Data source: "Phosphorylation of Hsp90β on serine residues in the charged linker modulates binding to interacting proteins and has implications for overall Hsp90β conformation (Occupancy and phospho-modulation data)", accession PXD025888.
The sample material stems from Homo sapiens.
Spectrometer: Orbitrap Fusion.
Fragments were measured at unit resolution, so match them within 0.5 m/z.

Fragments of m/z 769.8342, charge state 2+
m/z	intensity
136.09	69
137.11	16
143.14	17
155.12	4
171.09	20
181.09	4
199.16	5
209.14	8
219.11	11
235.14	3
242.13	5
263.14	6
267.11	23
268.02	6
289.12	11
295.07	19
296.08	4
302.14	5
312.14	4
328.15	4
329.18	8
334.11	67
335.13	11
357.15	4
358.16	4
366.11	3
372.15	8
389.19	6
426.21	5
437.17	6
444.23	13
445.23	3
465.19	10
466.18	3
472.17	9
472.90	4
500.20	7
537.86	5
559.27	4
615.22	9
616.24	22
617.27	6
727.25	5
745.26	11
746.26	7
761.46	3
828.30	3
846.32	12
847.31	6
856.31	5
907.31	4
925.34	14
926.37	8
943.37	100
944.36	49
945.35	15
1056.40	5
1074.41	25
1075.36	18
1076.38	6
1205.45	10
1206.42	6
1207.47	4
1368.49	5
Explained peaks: 155.12: y1+, 242.13: y2+, 329.18: y3+, 444.23: y4+, 559.27: y5+, 616.24: y6+, 745.26: y7+, 846.32: y8+, 943.37: y9+, 472.17: y9++, 1074.41: y10+, 537.86: y10++, 1205.45: y11+, 1368.49: y12+, 171.09: b2+, 334.11: b3+, 465.19: b4+, 312.14: y3-NH3+, 426.21: y4-H2O+, 727.25: y7-H2O+, 828.30: y8-H2O+, 925.34: y9-H2O+, 1056.40: y10-H2O+, 143.14: a2+, 437.17: a4+, 136.09: imm. Y, 445.23: y4+ M+1, 466.18: b4+ M+1, 617.27: y6+ M+1, 746.26: y7+ M+1, 847.31: y8+ M+1, 944.36: y9+ M+1, 1075.36: y10+ M+1, 1206.42: y11+ M+1
Ranked matches:
- AVYMMPTEGDDSSK[Label:13C(6)15N(2)] (confidence 99%)
Modifications: a heavy SILAC label on K14
Molecular formula: C57[13C]6H99N13[15N]2O25S2
Precursor mass error: +1.2 ppm
Backbone bonds with an ion: 12 of 13
Protein: Ubiquitin carboxyl-terminal hydrolase 7 (USP7, Q93009)
Position in protein: 241-254
Taxon: Homo sapiens
Order not fixed by the main ion series: A1-V2